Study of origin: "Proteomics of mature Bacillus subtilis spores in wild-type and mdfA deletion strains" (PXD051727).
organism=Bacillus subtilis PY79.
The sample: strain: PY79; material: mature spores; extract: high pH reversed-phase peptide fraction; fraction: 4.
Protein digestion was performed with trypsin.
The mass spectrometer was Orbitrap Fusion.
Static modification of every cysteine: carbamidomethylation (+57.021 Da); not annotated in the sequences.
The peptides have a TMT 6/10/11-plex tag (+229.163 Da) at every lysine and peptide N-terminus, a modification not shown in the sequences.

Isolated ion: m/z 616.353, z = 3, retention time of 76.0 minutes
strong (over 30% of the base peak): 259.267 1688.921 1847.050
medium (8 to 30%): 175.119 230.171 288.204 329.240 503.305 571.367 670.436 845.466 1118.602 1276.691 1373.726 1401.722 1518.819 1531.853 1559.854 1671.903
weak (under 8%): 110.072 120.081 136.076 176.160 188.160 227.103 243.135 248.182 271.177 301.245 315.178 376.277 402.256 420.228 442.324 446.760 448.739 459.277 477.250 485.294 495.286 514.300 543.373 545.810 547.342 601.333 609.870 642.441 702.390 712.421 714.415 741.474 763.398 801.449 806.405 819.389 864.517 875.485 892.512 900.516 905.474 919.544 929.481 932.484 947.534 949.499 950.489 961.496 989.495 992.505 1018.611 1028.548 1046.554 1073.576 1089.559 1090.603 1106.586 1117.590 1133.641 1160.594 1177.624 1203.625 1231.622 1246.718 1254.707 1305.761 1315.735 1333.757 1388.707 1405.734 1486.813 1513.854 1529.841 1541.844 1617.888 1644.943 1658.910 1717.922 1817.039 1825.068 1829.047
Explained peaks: nothing assigned
Leading candidate: none found